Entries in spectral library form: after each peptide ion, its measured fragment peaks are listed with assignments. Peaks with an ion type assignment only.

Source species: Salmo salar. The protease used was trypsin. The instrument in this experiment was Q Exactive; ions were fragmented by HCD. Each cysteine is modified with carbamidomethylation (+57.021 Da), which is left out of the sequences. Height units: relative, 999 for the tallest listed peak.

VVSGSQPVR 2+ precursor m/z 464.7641
101.0712	18	Imm-Q
145.0608	36	int(SG)
158.0921	21	y1-NH3
171.1491	942	a2
175.1189	139	y1
187.1084	27	int(VS)
199.1437	259	b2
286.1722	21	b3
354.2141	99	y3-NH3
371.2397	109	y3
586.3301	40	y5
643.3524	115	y6
712.3690	43	y7-H2O
713.3592	27	y7-NH3
730.3835	999	y7
829.4465	80	y8
Match probability: 99%

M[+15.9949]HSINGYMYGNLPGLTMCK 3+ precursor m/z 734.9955
104.0530	169	Imm-M
110.0714	61	Imm-H
129.1020	69	y1-H2O
130.0862	48	y1-NH3
133.0428	63	Imm-C(cam)
136.0755	999	Imm-Y
147.1128	99	y1
155.0814	129	int(PG)
172.0711	94	int(NG)
193.0954	70	int(GY-CO)
221.0909	52	int(GY)
221.1038	56	b2-CH4SO
268.1643	66	int(LPG)
285.1012	174	b2
285.1546	36	int(ING)
290.1150	42	y2-NH3
292.0772	42	int(MC)
307.1426	243	y2
335.1344	149	int(NGY)
354.1231	34	b3-H2O
369.2123	60	int(PGLT)
372.1328	36	b3
403.6985	247	y7++
410.1754	37	b7++
438.1827	121	y3
466.1776	36	int(NGYM)
485.2157	40	b4
539.2297	144	y4
585.7353	35	b10++
652.3118	44	y5
656.2750	111	b6
709.3370	117	y6
788.3725	42	y7-H2O
791.3463	55	a7
806.3881	788	y7
819.3454	216	b7
919.4621	57	y8
950.3832	197	b8
1090.5315	46	y10
1284.4987	43	b11
Match probability: 99%

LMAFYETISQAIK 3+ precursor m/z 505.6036
101.0714	75	Imm-Q
102.0554	397	Imm-E
104.0532	67	Imm-M
120.0810	727	Imm-F
129.1023	244	y1-H2O
130.0864	255	y1-NH3
136.0757	999	Imm-Y
147.1127	430	y1
175.0894	57	int(MA-CO)
187.1440	275	int(TI-CO)
191.1178	310	int(AF-CO)
203.0844	174	int(MA)
215.1389	112	int(TI)
216.0978	409	int(SQ)
217.1368	524	a2
219.1127	208	int(AF)
245.1314	419	b2
260.1970	210	y2
265.1186	49	int(YE-CO)
283.1448	218	int(FY-CO)
287.1348	640	int(SQA)
293.1128	101	int(YE)
311.1378	91	int(FY)
316.1691	309	b3
331.2341	225	y3
350.1533	140	int(MAF)
376.1501	96	int(YET-H2O)
382.1757	85	int(AFY)
394.1618	61	int(YET)
400.2167	185	int(ISQA)
435.2413	116	a4
442.2660	83	y4-NH3
459.2911	113	y4
463.2373	92	b4
513.2164	57	int(MAFY)
546.3253	844	y5
659.4080	278	y6
760.4567	296	y7
871.4818	119	y8-H2O
889.4964	70	y8
1034.5576	61	y9-H2O
Match probability: 99%

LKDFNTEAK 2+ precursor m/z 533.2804
102.0550	19	Imm-E
120.0807	38	Imm-F
129.1021	999	y1-H2O
130.0863	70	y1-NH3
147.1125	94	y1
200.1397	19	y2-H2O
218.1497	115	y2
225.1594	16	b2-NH3
242.1860	48	b2
302.1335	12	int(TEA)
329.1815	27	y3-H2O
345.1390	14	int(NTE)
347.1930	15	y3
357.2113	22	b3
377.1454	12	int(DFN)
448.2381	31	y4
468.2246	39	y8-NH3++
476.7418	69	y8++
478.1908	19	int(DFNT)
524.7651	22	precursor-NH3++
562.2803	31	y5
709.3474	56	y6
806.3672	19	y7-H2O
807.3580	16	y7-NH3
824.3763	245	y7
952.4689	27	y8
Match probability: 99%